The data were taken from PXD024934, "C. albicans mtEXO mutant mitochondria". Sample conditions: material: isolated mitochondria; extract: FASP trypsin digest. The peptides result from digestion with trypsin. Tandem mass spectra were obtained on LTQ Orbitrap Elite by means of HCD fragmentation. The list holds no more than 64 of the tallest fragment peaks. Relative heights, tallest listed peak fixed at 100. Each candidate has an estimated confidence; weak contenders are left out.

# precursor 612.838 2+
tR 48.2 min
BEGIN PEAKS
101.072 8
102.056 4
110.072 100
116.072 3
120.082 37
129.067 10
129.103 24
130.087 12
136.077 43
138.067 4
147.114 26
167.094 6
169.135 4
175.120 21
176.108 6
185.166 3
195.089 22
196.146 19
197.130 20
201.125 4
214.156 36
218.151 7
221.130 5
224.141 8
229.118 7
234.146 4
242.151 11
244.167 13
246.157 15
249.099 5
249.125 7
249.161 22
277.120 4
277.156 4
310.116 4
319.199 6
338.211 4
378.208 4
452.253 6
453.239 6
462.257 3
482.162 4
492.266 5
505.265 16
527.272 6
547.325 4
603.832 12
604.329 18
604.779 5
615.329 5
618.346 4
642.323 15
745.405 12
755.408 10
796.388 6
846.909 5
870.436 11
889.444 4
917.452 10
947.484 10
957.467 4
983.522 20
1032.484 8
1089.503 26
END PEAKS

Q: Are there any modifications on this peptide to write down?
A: No modifications to list.

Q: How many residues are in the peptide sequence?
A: 11 amino acid residues.

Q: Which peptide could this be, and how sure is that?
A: QILDLHGETAK
Confidence in the match: confident

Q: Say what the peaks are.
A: 110.072 H immonium | 214.156 a2 | 147.114 y1 | 129.103 y1-H2O | 195.089 internal HG | 983.522 y9 | 604.329 p-NH3(2+) | 505.265 y5 | 642.323 y6 | 603.832 p-H2O(2+) | 130.087 y1-NH3 | 870.436 y8 | 242.151 b2 | 755.408 y7 | 224.141 b2-H2O | 101.072 a1 | 218.151 y2 | 229.118 internal LD | 167.094 internal HG-CO | 452.253 b4-H2O | 319.199 y3 | 453.239 b4-NH3 | 492.266 y9(2+) | 201.125 y2-NH3 | 889.444 b8-NH3 | 338.211 b3-NH3 | 102.056 E immonium | 378.208 y7(2+)

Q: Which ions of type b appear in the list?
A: b2.

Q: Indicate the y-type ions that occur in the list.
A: y1, y2, y3, y5, y6, y7, y8 and y9.

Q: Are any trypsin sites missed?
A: Zero missed sites.

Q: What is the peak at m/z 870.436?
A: m/z 870.436 represents y8, namely the last 8 residues (DLHGETAK), charge 1+.